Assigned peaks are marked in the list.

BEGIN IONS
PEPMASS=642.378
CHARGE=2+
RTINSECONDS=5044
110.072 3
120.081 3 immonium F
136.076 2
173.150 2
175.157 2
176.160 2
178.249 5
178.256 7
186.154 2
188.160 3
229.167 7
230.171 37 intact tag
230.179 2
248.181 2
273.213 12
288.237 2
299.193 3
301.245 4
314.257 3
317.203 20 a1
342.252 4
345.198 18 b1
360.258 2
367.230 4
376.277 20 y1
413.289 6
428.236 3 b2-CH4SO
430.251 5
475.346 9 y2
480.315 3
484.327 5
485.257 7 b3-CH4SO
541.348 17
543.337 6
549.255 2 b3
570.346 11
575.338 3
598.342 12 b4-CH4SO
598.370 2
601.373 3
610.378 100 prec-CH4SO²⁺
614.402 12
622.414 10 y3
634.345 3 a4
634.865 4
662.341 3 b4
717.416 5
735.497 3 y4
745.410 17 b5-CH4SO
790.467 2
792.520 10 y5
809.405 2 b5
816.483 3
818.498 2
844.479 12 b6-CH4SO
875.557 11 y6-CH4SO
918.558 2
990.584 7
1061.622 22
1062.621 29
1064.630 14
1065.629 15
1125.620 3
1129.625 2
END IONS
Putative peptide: [+229.1629]-DM[+15.9949]GLFVK[+229.1629] (confidence 0.99)
Modifications: a TMT 6/10/11-plex tag on the N-terminus, oxidation on M2 and a TMT 6/10/11-plex tag on K7
Monoisotopic mass: 1282.7361 Da
Bonds covered: 6 of 6
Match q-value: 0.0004
Protein: Radical SAM domain protein (Dhaf_4172, B8FTT8)
Position in protein: 178-184
Species: Desulfitobacterium hafniense
Observed mass: 1282.741 Da
Order not fixed by the main ion series: none

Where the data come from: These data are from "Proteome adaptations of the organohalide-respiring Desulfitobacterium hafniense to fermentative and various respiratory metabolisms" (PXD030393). The sample was obtained from Desulfitobacterium hafniense DCB-2. The sample: strain: DCB-2; material: cells; extract: OFF-Gel peptide fraction; fraction: 04. Enzyme: trypsin. Acquisition details: instrument Orbitrap Fusion Lumos, fragmentation HCD.